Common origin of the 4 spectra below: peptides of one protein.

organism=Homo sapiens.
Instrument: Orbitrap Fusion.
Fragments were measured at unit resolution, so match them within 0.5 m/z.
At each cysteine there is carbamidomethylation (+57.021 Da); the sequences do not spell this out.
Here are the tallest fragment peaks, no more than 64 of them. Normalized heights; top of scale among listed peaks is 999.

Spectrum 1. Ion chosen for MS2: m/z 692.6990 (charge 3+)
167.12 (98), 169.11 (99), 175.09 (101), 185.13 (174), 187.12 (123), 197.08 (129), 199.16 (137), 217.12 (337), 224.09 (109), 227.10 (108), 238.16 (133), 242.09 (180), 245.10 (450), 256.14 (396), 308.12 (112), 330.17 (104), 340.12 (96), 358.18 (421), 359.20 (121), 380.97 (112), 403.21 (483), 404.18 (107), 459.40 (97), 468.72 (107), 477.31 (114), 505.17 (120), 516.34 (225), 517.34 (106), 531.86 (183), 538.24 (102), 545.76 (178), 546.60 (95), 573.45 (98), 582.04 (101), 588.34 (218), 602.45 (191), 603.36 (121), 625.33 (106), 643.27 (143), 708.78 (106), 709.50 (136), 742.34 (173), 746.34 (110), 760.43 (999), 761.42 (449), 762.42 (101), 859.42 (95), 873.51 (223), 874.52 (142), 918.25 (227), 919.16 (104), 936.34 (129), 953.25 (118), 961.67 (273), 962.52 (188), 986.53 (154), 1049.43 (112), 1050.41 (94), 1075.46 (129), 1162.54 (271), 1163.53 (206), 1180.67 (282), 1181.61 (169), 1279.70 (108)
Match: GPSSEAMHVGHLIPFIFTK[Label:13C(6)15N(2)], probability 0.99
Interpreted peaks: 224.09 -> b(3)-H2O+, 238.16 -> y(2)-H2O+, 242.09 -> b(3)+, 256.14 -> y(2)+, 403.21 -> y(3)+, 404.18 -> y(3)+ isotope, 477.31 -> b(10)++, 516.34 -> y(4)+, 545.76 -> b(11)++, 602.45 -> b(12)++, 708.78 -> y(12)++, 760.43 -> y(6)+, 761.42 -> y(6)+ isotope, 873.51 -> y(7)+, 918.25 -> y(16)++, 961.67 -> y(17)++ or b(18)++, 986.53 -> y(8)+, 1180.67 -> y(10)+, 1181.61 -> y(10)+ isotope, 1279.70 -> y(11)+

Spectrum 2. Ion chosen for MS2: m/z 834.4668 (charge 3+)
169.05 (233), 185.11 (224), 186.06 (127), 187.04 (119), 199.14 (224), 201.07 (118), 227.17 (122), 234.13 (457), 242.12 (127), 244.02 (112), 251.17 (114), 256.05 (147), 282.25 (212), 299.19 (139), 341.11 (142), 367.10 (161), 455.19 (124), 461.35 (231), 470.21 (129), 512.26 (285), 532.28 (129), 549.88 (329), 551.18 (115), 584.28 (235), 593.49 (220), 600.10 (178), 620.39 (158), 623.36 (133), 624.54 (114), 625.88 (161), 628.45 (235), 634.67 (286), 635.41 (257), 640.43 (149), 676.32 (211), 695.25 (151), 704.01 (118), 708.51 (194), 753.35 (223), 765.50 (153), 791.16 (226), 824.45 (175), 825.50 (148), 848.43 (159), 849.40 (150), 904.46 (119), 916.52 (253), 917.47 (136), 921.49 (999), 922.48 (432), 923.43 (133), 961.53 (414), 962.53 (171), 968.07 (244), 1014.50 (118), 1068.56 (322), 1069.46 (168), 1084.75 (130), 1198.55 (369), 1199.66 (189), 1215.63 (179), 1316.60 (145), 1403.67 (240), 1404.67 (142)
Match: IGYPK[Label:13C(6)15N(2)]PALLHSTFFPALQGAQTK[Label:13C(6)15N(2)], probability 0.99
Interpreted peaks: 256.05 -> y(2)+, 455.19 -> y(4)+, 461.35 -> y(9)++, 512.26 -> y(5)+, 549.88 -> b(10)++, 593.49 -> b(11)++, 640.43 -> y(6)+, 708.51 -> b(13)-H2O++, 753.35 -> y(7)+, 791.16 -> b(14)++, 824.45 -> y(8)+, 848.43 -> b(8)+, 904.46 -> y(9)-NH3+, 921.49 -> y(9)+, 922.48 -> y(9)+ isotope, 961.53 -> b(9)+, 962.53 -> b(9)+ isotope, 968.07 -> y(18)++, 1068.56 -> y(10)+, 1069.46 -> y(10)+ isotope, 1084.75 -> y(20)++, 1198.55 -> y(11)-NH3+, 1199.66 -> y(11)-NH3+ isotope, 1215.63 -> y(11)+, 1316.60 -> y(12)+, 1403.67 -> y(13)+, 1404.67 -> y(13)+ isotope

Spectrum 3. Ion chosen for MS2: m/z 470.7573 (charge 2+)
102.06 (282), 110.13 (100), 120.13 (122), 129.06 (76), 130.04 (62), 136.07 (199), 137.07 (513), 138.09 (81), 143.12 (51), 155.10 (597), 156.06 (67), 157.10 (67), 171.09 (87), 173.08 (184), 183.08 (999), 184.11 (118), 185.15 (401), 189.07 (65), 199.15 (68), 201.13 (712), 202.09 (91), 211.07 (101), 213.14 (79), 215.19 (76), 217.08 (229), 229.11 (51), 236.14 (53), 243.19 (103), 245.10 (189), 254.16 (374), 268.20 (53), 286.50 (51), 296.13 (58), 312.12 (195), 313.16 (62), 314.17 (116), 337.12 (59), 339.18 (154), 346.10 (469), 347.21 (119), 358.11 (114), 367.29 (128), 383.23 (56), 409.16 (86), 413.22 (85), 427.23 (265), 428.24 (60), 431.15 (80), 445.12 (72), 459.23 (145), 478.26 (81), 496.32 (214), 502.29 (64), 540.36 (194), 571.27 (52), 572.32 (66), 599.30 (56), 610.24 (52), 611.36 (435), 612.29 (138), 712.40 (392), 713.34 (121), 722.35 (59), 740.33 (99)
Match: EVTDEIVK[Label:13C(6)15N(2)], probability 0.99
Interpreted peaks: 102.06 -> a(1)+, 137.07 -> y(1)-H2O+, 155.10 -> y(1)+, 201.13 -> a(2)+, 211.07 -> b(2)-H2O+, 229.11 -> b(2)+, 236.14 -> y(2)-H2O+, 254.16 -> y(2)+, 312.12 -> b(3)-H2O+, 367.29 -> y(3)+, 427.23 -> b(4)-H2O+, 428.24 -> b(4)-H2O+ isotope, 445.12 -> b(4)+, 496.32 -> y(4)+, 611.36 -> y(5)+, 612.29 -> y(5)+ isotope, 712.40 -> y(6)+, 713.34 -> y(6)+ isotope

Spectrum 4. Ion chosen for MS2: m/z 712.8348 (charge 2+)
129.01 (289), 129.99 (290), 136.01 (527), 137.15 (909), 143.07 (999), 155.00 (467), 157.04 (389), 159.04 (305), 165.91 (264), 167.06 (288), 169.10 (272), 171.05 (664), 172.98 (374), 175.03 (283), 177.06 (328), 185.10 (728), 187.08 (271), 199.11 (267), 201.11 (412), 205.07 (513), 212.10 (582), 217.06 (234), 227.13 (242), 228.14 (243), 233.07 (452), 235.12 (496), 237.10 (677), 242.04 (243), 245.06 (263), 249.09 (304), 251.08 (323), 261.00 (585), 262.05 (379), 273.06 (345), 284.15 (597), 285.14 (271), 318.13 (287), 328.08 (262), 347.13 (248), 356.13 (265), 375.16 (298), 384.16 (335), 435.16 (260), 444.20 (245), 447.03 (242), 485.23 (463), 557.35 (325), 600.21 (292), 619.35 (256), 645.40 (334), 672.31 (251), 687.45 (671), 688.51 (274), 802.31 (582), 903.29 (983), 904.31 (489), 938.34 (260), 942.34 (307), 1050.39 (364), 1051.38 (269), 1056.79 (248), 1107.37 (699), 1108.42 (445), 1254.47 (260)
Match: GIFGFTDSDCIGK[Label:13C(6)15N(2)], probability 0.99
Interpreted peaks: 137.15 -> y(1)-H2O+, 143.07 -> a(2)+, 155.00 -> y(1)+, 171.05 -> b(2)+, 212.10 -> y(2)+, 318.13 -> b(3)+, 347.13 -> a(4)+, 375.16 -> b(4)+, 485.23 -> y(4)+, 600.21 -> y(5)+, 687.45 -> y(6)+, 688.51 -> y(6)+ isotope, 802.31 -> y(7)+, 903.29 -> y(8)+, 904.31 -> y(8)+ isotope, 1050.39 -> y(9)+, 1051.38 -> y(9)+ isotope, 1107.37 -> y(10)+, 1108.42 -> y(10)+ isotope, 1254.47 -> y(11)+

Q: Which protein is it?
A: Tryptophan--tRNA ligase, cytoplasmic (WARS1, P23381).

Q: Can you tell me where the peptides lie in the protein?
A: GPSSEAMHVGHLIPFIFTK (163-181), GIFGFTDSDCIGK (265-277), IGYPKPALLHSTFFPALQGAQTK (327-349), EVTDEIVK (451-458).

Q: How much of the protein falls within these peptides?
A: The protein has 471 residues and they cover 63 of them (13%).